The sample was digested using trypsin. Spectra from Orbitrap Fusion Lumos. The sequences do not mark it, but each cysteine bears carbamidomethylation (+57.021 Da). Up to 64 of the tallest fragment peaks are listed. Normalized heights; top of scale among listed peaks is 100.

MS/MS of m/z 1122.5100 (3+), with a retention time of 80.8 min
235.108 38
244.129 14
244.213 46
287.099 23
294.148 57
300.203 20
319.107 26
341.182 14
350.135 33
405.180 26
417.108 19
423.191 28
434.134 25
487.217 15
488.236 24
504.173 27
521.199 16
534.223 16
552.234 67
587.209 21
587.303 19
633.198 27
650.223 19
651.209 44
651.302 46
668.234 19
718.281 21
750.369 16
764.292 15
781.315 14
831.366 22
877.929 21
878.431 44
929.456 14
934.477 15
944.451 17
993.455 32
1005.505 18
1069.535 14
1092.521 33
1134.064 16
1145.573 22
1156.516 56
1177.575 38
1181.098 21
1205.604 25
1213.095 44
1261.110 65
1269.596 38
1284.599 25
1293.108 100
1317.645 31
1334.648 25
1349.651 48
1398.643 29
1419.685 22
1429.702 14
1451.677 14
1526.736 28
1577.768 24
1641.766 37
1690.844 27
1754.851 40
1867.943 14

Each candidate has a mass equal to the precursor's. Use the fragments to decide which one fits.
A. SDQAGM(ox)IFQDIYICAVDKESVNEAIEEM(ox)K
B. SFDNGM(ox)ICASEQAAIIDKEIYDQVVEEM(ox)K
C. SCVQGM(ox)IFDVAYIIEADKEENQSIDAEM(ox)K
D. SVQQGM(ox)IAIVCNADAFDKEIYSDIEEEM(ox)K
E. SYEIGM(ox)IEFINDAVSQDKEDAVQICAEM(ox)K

(B)

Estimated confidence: 0.99
Fragment annotation:
* 294.15 = y(2)
* 423.19 = y(3)
* 552.23 = y(4)
* 651.30 = y(5)
* 750.37 = y(6)
* 878.43 = y(7)
* 993.46 = y(8)
* 1156.52 = y(9)
* 1269.60 = y(10)
* 1398.64 = y(11)
* 1526.74 = y(12)
* 1641.77 = y(13)
* 1754.85 = y(14)
* 877.93 = y(14)++
* 1867.94 = y(15)
* 934.48 = y(15)++
* 1005.51 = y(17)++
* 1069.54 = y(18)++
* 1134.06 = y(19)++
* 1177.58 = y(20)++
* 1213.10 = y(21)++
* 1293.11 = y(22)++
* 1349.65 = y(23)++
* 1451.68 = y(25)++
* 235.11 = b(2)
* 350.14 = b(3)
* 521.20 = b(5)
* 668.23 = b(6)
* 781.32 = b(7)
* 405.18 = y(3)-H2O
* 488.24 = y(4)-CH4SO
* 534.22 = y(4)-H2O
* 587.30 = y(5)-CH4SO
* 929.46 = y(8)-CH4SO
* 1092.52 = y(9)-CH4SO
* 1205.60 = y(10)-CH4SO
* 1334.65 = y(11)-CH4SO
* 1577.77 = y(13)-CH4SO
* 1690.84 = y(14)-CH4SO
* 1145.57 = y(20)-CH4SO++
* 1181.10 = y(21)-CH4SO++
* 1261.11 = y(22)-CH4SO++
* 1284.60 = y(22)-NH3++
* 1317.65 = y(23)-CH4SO++
* 1419.69 = y(25)-CH4SO++
* 504.17 = b(5)-NH3
* 650.22 = b(6)-H2O
* 651.21 = b(6)-NH3
* 764.29 = b(7)-NH3
* 244.13 = internal-DK
* 287.10 = internal-DNG
* 319.11 = internal-NGM(ox)
* 434.13 = internal-DNGM(ox)